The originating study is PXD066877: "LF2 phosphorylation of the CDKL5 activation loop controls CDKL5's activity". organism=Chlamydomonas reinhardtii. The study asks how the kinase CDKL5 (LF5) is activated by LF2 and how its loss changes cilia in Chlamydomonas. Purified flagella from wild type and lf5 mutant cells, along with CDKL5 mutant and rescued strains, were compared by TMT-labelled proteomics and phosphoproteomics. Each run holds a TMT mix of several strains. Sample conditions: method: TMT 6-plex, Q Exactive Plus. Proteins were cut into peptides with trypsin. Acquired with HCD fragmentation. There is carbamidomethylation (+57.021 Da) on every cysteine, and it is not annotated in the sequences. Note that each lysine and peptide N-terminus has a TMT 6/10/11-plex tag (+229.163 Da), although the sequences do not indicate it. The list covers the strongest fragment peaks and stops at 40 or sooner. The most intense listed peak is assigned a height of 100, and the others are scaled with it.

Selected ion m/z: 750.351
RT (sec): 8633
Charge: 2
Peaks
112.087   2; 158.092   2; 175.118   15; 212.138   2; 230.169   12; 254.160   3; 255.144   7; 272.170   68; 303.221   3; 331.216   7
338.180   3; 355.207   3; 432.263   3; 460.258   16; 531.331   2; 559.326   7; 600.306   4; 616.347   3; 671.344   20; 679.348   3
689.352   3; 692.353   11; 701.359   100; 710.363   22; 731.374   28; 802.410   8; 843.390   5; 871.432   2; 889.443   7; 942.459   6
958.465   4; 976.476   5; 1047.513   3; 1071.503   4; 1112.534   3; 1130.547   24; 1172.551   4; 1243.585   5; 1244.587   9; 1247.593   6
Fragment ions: y1 +R 175.118 | y2 +P 272.170 | b1 +T 331.216 | b2 +E 460.258 | b3 +V 559.326 | b4 +G 616.347 | b5 +D 731.374 | b6 +A 802.410 | b7 +S 889.443 | b8 +S 976.476 | b9 +A 1047.513 | y1-NH3 158.092 | y2-H2O 254.160 | y2-NH3 255.144 | y3-H3PO4 355.207 | y6-H3PO4 600.306 | y7-H3PO4 671.344 | y9-H3PO4 843.390 | y10-H3PO4 942.459 | y11-H3PO4 1071.503 | b7-H2O 871.432 | b8-H2O 958.465 | b10-H3PO4 1130.547 | a1 303.221 | a2 432.263 | a3 531.331 | p-H3PO4 2+ 701.359 | imm R-NH3 112.087 | whole tag 230.169
Best candidate: TEVGDASSAT(+79.97)PR
Conf.: 0.99
Also possible: n/a
PTMs: phosphorylation on T10; Formula: C55[13C]4H100N16[15N]O26P; Monoisotopic mass: 1498.6868 Da; Backbone bonds with an ion: 11 of 11; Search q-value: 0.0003; Species: Chlamydomonas reinhardtii; Observed mass: 1498.687 Da